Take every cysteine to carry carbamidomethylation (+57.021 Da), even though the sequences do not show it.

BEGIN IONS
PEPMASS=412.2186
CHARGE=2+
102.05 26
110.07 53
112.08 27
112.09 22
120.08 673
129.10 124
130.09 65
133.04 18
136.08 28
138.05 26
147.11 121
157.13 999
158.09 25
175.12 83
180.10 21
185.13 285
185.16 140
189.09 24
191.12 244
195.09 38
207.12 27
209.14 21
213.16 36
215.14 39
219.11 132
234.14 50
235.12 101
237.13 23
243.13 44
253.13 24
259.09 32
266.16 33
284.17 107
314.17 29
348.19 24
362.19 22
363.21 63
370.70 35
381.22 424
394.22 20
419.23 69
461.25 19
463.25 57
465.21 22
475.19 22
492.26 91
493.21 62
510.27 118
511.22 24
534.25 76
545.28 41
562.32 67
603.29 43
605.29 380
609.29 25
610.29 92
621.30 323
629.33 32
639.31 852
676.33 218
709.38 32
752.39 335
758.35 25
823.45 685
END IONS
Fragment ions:
mz,ion
147.11,y1 +K
284.17,y2 +H
381.22,y3 +P
510.27,y4 +E
639.31,y5 +E
752.39,y6 +L
185.13,b2 +AL
314.17,b3 +E
129.10,y1-H2O
130.09,y1-NH3
266.16,y2-H2O
363.21,y3-H2O
492.26,y4-H2O
621.30,y5-H2O
157.13,a2
207.12,internal PH-CO
215.14,internal LE-CO
235.12,internal PH
243.13,internal LE
259.09,internal EE
493.21,internal EEPH
102.05,immonium E
110.07,immonium H
First choice: ALEEPHK (confident)
Modifications: none | Molecular formula: C36H58N10O12 | Matched intensity: 54% | Bond coverage: 6 of 6 | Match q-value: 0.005 | Residues the ladder does not order: none

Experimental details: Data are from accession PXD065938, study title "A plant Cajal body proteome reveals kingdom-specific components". organism=Nicotiana benthamiana. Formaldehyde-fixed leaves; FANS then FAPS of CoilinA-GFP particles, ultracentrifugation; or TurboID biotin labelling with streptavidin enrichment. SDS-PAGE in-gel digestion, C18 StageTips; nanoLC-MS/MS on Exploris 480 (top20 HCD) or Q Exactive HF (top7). Recorded for this sample: material: leaf nuclear fractions and isolated Cajal bodies; extract: fluorescence-activated sorted nuclei and particles, crosslink reversed; method: label-free, Orbitrap Exploris 480, top20 HCD; pooled peak list. The peptides result from digestion with trypsin. Fragment m/z values are singly charged equivalents where a charge could be assigned, and as recorded otherwise.